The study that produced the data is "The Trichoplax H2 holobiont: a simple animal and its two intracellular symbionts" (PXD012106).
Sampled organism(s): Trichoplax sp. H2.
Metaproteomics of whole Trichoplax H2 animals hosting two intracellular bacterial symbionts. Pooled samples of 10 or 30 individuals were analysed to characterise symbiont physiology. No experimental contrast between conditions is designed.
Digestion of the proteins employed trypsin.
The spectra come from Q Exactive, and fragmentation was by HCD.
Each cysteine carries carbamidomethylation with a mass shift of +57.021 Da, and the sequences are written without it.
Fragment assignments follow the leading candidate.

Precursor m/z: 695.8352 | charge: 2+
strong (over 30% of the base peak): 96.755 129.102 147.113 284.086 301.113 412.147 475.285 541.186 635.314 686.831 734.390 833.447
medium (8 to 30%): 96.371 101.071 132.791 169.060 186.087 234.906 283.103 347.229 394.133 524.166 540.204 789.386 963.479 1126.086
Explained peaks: y1 at 147.113; y3 at 347.229; y5 at 475.285; y6 at 635.314; y7 at 734.390; y8 at 833.447; b2 at 186.087; b3 at 301.113; y1-H2O at 129.102; b2-NH3 at 169.060; b3-H2O at 283.103; b3-NH3 at 284.086; b4-NH3 at 412.147; b5-H2O at 540.204; b5-NH3 at 541.186; a1 at 101.071; parent-H2O^2 at 686.831
Top hit: QGDQEVVCGATVK (near certain)
Error: +0.0 ppm; Share of listed intensity explained: 76%; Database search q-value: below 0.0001; Protein: glycerol-3-phosphate dehydrogenase (TRIADDRAFT_64277, B3S890); Measured neutral mass: 1389.656 Da; Order not shown by the fragments: Q1-G2, Q4-E5, G9-A10, T11-V12